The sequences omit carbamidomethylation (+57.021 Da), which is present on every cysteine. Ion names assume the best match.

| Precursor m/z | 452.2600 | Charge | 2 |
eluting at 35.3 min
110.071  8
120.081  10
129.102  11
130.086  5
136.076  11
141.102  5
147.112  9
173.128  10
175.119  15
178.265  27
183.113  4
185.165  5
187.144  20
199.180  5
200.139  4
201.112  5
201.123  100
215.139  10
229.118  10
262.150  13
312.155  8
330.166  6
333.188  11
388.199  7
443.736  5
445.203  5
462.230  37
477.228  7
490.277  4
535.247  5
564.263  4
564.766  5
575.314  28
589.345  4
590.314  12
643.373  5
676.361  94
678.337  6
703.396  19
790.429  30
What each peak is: 147.11: y1 +K | 477.23: y4 +NSE | 590.31: y5 +L | 703.40: y6 +L | 790.43: y7 +S | 201.12: b2 +IS | 129.10: y1-H2O | 130.09: y1-NH3 | 183.11: b2-H2O | 173.13: a2
Rank 1: ISLLNSEK (almost certain, 99%)
Intensity explained: 35%; Bond coverage: 5 of 7; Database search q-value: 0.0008; Protein match: RAB11 binding and LisH domain, coiled-coil and HEAT repeat containing (RELCH, A0A096NP31); Position in protein: 366-373; Residues the ladder does not order: N5-E7
Looks chimeric with: DITLEASR, 2+, precursor 452.74. Ions: 175.12: y1 | 229.12: b2 | 262.15: y2 | 330.17: b3 | 333.19: y3 | 462.23: y4 | 575.31: y5 | 676.36: y6

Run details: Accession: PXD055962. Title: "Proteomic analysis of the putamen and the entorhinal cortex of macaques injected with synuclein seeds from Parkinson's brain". Sample conditions: organism: Papio (baboon). The digest was prepared with trypsin. MS/MS on Orbitrap Fusion Lumos, fragmentation by HCD.